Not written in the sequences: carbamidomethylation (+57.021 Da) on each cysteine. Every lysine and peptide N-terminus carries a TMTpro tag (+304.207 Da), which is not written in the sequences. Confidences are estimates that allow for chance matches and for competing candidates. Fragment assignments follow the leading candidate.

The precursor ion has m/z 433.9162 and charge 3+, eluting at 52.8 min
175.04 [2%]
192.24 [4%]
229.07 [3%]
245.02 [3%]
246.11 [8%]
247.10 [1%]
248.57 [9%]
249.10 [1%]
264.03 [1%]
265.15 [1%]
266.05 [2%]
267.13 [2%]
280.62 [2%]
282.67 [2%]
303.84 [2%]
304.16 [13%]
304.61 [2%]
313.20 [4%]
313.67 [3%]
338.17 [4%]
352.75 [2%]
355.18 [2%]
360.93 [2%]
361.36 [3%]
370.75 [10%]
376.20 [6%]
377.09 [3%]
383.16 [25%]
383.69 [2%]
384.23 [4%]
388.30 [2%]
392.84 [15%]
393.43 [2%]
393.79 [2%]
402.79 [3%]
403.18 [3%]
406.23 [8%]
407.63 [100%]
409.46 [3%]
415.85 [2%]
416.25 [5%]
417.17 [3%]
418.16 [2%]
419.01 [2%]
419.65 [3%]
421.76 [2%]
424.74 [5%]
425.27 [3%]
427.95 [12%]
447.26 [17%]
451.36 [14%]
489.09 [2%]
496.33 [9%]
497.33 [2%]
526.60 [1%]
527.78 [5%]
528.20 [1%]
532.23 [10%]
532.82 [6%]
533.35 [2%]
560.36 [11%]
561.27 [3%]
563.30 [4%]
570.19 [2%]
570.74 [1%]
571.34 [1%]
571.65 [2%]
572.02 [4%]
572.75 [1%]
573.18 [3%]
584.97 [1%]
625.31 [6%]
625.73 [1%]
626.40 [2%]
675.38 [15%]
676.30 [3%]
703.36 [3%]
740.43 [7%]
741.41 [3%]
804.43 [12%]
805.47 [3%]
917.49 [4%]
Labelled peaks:
y1	175.04
y2-NH3	229.07
y2	246.11
y4 2+	248.57
y5-H2O 2+	304.16
y5 2+	313.20
b4 2+	338.17
y6 2+	370.75
b1	376.20
y3	383.16
precursor-H2O 3+	427.95
b2	447.26
y4	496.33
y4 13C	497.33
b7 2+	527.78
b3	560.36
b3 13C	561.27
b8 2+	563.30
y5	625.31
b4	675.38
b4 13C	676.30
y6	740.43
y6 13C	741.41
b5	804.43
b5 13C	805.47
b6	917.49
Possible sequences:
1) AALDELHAR	0.99
Calculated mass: 1298.7267 Da | Mass error: +0.0 ppm | Intensity explained: 43% | Protein match: Putative citrate synthase 2 (KY5_3574, A0A291QAD6) | Organism: Streptomyces formicae | Neutral mass: 1298.727 Da | Residues whose order the peaks leave open: none

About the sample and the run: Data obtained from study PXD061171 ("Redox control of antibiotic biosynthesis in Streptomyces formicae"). Species: Streptomyces formicae. Conditions of this sample: material: whole-cell biomass; medium: SFM agar; time: 5 days growth. Peptides were produced with trypsin as the protease. Recorded with CID fragmentation (instrument: Orbitrap Eclipse). Fragment masses are of low resolution, good to about 0.5 m/z.